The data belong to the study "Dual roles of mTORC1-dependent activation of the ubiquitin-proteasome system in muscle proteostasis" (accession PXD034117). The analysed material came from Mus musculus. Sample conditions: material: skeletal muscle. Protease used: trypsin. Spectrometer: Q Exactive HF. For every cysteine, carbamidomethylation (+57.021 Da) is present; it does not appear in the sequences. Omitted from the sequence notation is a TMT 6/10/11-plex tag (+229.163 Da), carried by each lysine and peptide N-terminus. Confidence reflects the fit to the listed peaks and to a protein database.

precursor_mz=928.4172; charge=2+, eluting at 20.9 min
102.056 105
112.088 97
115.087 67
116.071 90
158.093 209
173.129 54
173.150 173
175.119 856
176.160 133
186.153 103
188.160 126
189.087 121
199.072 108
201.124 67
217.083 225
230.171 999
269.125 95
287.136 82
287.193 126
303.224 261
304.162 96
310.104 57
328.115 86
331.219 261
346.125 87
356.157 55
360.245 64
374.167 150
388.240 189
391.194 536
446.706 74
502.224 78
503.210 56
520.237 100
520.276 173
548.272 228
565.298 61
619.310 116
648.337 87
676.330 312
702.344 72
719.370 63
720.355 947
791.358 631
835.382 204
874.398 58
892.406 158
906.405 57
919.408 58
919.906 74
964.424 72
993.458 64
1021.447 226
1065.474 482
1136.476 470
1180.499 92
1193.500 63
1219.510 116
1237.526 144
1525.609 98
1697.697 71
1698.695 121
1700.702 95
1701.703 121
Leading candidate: TGCQDTEDTVESER
Conf.: very high, 99%
Formula: C69[13C]4H119N20[15N]O33S | Share of listed intensity explained: 85% | Protein: Leucine-rich repeat-containing protein 2 (Lrrc2, Q8VDB8) | Neutral mass: 1854.820 Da
Assigned peaks:
y1	175.119
y2	304.162
y3	391.194
y4	520.237
y5	619.310
y6	720.355
y7	835.382
y8	964.424
y9	1065.474
y10	1180.499
y13	1525.609
b1	331.219
b2	388.240
b3	548.272
b4	676.330
b5	791.358
b6	892.406
b7	1021.447
b8	1136.476
b9	1237.526
y1-NH3	158.093
y2-NH3	287.136
y3-NH3	374.167
y4-H2O	502.224
y4-NH3	503.210
y6-H2O	702.344
b6-H2O	874.398
b9-H2O	1219.510
a1	303.224
a2	360.245
a3	520.276
a4	648.337
a7	993.458
precursor-H2O++	919.408
precursor-NH3++	919.906
TV-CO internal	173.129
DT-CO internal	189.087
DT-H2O internal	199.072
TV internal	201.124
DT internal	217.083
DTE-H2O internal	328.115
DTE internal	346.125
imm E	102.056
imm R-NH3	112.088
whole tag	230.171